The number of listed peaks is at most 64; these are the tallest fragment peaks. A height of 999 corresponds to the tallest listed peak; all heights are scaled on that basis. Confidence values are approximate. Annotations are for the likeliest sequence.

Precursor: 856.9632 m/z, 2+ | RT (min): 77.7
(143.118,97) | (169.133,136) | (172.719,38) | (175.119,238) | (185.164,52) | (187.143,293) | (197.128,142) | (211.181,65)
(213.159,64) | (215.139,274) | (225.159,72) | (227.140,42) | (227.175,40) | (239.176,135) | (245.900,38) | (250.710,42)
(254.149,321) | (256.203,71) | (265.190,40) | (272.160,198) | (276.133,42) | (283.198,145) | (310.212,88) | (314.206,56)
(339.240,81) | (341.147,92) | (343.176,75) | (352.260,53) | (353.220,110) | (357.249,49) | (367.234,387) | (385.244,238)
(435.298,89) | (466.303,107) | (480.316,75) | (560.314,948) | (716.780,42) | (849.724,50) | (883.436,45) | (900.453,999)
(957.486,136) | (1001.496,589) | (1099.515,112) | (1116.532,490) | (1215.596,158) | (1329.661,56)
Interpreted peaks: 175.12: y1, 560.31: y5, 900.45: y9, 1001.50: y10, 1116.53: y11, 1215.60: y12, 385.24: b4, 343.18: y3-NH3, 367.23: b4-H2O, 480.32: b5-H2O, 143.12: a2, 256.20: a3, 357.25: a4, 185.16: internal-LV-CO, 187.14: internal-IT-CO, 197.13: internal-IT-H2O, 213.16: internal-LV, 215.14: internal-IT, 254.15: internal-GIT-H2O, 272.16: internal-GIT, 314.21: internal-TLV, 341.15: internal-PGAD
Peptide: LGITLVDTPGADSINAR (prob. 85%)
Modifications: none
Chemical formula: C73H125N21O26
Theoretical neutral mass: 1711.9105 Da
Error: +0.8 ppm
Matched intensity: 77%
Cleavages seen: 7 of 16
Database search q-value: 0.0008
Species: Priestia megaterium
Observed mass: 1711.912 Da

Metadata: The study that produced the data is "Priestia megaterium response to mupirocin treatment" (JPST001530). Source organism: Priestia megaterium NBRC 15308 = ATCC 14581. Conditions of this sample: strain: NBRC 15308 (ATCC 14581). Proteins were proteolysed with trypsin. Data were collected on Q Exactive.